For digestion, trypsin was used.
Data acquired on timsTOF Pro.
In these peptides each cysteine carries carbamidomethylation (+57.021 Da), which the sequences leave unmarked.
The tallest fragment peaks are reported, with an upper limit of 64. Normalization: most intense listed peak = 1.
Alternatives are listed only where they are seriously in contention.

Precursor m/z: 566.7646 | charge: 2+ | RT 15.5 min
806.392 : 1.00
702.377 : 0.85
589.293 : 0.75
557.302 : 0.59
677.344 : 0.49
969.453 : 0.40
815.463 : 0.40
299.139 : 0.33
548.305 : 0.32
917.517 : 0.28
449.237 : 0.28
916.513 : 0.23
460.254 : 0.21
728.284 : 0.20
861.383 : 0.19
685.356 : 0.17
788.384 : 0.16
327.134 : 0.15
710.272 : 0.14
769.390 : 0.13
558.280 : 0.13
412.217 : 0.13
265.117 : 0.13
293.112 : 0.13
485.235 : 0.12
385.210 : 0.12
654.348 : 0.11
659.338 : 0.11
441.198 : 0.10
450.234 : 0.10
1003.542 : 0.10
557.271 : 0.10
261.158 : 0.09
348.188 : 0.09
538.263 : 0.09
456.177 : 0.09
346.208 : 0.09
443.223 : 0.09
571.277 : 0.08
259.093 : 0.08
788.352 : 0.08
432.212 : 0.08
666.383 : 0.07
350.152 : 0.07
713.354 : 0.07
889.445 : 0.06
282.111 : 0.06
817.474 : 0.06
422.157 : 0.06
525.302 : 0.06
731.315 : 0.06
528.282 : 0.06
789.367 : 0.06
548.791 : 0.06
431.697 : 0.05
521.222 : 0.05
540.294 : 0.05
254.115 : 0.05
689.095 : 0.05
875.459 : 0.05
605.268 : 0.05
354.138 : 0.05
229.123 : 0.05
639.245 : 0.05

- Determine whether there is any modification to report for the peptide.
  No, none.

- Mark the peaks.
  {"261.158": "y2", "299.139": "a2", "327.134": "b2", "348.188": "y3", "422.157": "internal-YEE", "432.212": "y4-NH3", "449.237": "y4", "456.177": "b3", "485.235": "y8^2+", "521.222": "internal-YEEV", "548.305": "y5", "659.338": "y6-H2O", "677.344": "y6", "788.384": "y7-H2O", "789.367": "y7-NH3", "806.392": "y7", "969.453": "y8"}

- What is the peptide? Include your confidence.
  1. YYEEVTSNK | confident

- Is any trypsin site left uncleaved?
  It has none.